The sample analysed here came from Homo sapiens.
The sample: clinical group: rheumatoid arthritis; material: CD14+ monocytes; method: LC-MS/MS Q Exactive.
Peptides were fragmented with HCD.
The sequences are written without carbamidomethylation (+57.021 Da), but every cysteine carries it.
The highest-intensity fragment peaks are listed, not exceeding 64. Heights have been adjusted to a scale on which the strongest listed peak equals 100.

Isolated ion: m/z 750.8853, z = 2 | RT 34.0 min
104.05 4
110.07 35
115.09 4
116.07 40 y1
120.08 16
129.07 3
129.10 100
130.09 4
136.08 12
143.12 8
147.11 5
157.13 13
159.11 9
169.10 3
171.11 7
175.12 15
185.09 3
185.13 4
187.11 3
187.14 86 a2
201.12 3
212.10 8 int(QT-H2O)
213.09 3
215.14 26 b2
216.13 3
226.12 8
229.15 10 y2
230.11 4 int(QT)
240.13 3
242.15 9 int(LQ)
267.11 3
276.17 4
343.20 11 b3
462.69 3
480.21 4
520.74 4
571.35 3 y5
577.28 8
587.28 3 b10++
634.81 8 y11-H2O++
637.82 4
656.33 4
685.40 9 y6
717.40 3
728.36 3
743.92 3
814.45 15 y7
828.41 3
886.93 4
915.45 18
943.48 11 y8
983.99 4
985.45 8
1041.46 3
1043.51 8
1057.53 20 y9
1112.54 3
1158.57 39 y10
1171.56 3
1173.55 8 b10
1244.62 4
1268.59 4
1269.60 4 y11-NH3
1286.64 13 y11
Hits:
  TLQTNEENSRVLP | 99%
Monoisotopic mass: 1499.7580 Da | Bonds covered: 10 of 12 | Precursor neutral mass: 1499.756 Da